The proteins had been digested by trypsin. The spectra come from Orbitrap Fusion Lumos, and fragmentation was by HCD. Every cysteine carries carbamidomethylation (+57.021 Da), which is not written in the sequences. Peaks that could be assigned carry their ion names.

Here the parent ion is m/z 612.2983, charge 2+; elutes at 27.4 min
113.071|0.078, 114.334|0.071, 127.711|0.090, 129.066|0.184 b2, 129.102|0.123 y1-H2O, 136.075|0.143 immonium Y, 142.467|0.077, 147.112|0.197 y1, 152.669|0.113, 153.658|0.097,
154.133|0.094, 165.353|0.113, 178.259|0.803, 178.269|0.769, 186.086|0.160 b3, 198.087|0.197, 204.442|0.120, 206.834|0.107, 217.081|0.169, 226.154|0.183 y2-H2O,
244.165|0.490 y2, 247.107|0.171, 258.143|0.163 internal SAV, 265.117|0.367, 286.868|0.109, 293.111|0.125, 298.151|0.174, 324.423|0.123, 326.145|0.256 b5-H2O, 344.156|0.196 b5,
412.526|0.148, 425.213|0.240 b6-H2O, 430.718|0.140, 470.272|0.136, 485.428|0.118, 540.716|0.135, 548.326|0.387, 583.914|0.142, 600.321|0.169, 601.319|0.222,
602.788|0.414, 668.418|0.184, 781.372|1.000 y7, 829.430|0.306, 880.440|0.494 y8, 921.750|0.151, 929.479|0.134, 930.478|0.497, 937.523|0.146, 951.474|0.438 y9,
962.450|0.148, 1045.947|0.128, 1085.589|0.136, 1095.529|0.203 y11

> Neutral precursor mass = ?
1222.582 Da, i.e. (m/z − 1.00728) × 2.

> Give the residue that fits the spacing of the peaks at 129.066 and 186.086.
The gap comes to 57.020. The residue that fits is glycine (G), residue mass 57.021.

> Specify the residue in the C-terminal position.
K (lysine).

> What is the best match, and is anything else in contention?
1) GAGSAVSTDAYPK: confident, 99%

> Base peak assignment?
m/z 781.372, ion y7, the last 7 residues (STDAYPK), charge 1+.

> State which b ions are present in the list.
b2, b3 and b5.